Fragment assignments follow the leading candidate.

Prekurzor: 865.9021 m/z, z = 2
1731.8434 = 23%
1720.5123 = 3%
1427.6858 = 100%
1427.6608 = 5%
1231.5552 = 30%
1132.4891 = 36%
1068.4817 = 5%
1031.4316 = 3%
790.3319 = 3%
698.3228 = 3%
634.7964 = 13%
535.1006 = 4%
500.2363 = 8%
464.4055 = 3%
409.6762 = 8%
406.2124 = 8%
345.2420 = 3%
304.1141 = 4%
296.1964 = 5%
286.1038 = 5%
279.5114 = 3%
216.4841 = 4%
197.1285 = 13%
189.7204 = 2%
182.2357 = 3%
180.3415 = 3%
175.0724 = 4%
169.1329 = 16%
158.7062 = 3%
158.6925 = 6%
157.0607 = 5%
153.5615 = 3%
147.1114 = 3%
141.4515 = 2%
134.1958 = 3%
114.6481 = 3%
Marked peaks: 147.1114 -> y1 +K | 406.2124 -> y3 +QM | 698.3228 -> y5 +EY | 1132.4891 -> y9 | 1231.5552 -> y10 +V | 1427.6858 -> y12 +PV | 175.0724 -> b2 +SS | 304.1141 -> b3 +E | 500.2363 -> b5 +PV | 157.0607 -> b2-H2O | 286.1038 -> b3-H2O | 169.1329 -> int PV-CO | 197.1285 -> int PV | 296.1964 -> int PVV
Top candidate: SSEPVVTM[Oxidation]SVEYQMK
Match confidence: firm, 99%
Also possible: none
Modifications: oxidation on M8
Elemental formula: C73H119N17O27S2
Monoisotopic mass: 1729.7903 Da
Precursor mass error: -0.4 ppm
Intensity explained: 69%
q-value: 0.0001
Protein: Protein SON (SON, P18583)
Position in protein: 259-273
Order not fixed by the main ion series: P4-V5, T7-V10, E11-Y12, Q13-M14

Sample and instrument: Organism: Homo sapiens. Experimental condition: strain: HCT116; material: cells; treatment: DSP crosslinking; extract: immunoprecipitation, on-bead tryptic digest. enzyme=trypsin. Tandem mass spectra were obtained on Q Exactive Plus. Processing: isotope clusters collapsed and converted to charge 1; other peaks left as measured.